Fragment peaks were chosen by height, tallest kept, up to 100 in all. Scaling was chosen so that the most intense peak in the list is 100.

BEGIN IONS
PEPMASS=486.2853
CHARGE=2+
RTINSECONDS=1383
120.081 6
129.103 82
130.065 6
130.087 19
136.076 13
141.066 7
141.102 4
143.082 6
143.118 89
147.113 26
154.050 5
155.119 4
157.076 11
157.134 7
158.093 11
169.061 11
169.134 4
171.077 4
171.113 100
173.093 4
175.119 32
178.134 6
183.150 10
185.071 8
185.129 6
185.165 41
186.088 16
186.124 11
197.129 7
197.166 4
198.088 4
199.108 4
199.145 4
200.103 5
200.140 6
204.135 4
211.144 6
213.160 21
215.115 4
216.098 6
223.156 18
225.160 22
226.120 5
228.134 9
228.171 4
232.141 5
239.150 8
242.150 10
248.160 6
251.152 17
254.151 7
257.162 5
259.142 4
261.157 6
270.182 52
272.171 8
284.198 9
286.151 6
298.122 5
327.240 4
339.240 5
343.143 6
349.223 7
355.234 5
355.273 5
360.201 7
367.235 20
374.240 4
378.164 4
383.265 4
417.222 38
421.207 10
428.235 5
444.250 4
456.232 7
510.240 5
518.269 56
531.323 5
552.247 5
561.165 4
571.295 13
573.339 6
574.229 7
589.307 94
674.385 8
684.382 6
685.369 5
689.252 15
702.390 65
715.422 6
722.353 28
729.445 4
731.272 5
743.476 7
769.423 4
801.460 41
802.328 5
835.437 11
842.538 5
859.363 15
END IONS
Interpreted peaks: 175.119 (y1 +R); 232.141 (y2 +G); 360.201 (y4 +GA); 417.222 (y5 +G); 518.269 (y6 +T); 589.307 (y7 +A); 702.390 (y8 +L); 801.460 (y9 +V); 171.113 (b2 +AV); 270.182 (b3 +V); 383.265 (b4 +L); 158.093 (y1-NH3); 215.115 (y2-NH3); 286.151 (y3-NH3); 571.295 (y7-H2O); 684.382 (y8-H2O); 685.369 (y8-NH3); 143.118 (a2); 355.273 (a4); 157.134 (internal LA-CO); 173.093 (internal AT); 185.129 (internal LA); 185.165 (internal VL-CO); 186.088 (internal GGA); 198.088 (internal TGG-H2O); 199.145 (internal VV); 213.160 (internal VL); 216.098 (internal TGG); 284.198 (internal VLA)
Best match: AVVLATGGAGR (0.99)
Modified residues: none; Chemical formula: C41H74N14O13; Backbone bonds with an ion: 8 of 10; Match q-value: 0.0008; Neutral mass: 970.556 Da; Stretches of unproven order: A1-V2, G8-A9

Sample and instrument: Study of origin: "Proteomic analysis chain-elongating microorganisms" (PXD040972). Proteolysis: trypsin. Fragmentation was carried out by HCD, with Q Exactive as the instrument.